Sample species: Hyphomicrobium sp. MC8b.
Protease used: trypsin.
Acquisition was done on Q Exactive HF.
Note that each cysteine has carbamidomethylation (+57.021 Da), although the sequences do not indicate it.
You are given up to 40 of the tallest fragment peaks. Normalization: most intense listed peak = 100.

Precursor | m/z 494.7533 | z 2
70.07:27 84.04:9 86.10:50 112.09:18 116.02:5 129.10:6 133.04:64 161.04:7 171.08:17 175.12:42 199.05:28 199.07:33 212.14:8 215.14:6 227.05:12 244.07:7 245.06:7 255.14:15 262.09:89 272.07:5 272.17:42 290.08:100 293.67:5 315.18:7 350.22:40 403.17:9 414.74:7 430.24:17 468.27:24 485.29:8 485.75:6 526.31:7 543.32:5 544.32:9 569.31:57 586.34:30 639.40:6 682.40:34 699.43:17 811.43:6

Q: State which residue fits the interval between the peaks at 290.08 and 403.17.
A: Difference 113.09, in line with leucine or isoleucine (L/I) (residue mass 113.08).

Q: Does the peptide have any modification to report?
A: No reportable modification.

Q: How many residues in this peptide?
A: 8 residues in total.

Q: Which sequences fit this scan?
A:
  CEITGRPR - 99%

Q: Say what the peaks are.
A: 290.08 -> b2, 262.09 -> a2, 133.04 -> a1, 569.31 -> y5-NH3, 86.10 -> imm(L/I), 272.17 -> y2, 175.12 -> y1, 350.22 -> y6^2, 682.40 -> y6-NH3, 586.34 -> y5, 70.07 -> imm(P), 468.27 -> y4-NH3, 112.09 -> imm(R-NH3), 699.43 -> y6, 255.14 -> y2-NH3, 84.04 -> imm(E-H2O), 403.17 -> b3, 485.29 -> y4, 414.74 -> y7^2, 315.18 -> int(TGR), 485.75 -> parent-H2O^2, 215.14 -> int(IT), 272.07 -> b2-H2O, 293.67 -> y5^2

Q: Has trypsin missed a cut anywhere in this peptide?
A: None present.

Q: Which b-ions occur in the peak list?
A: b2 and b3.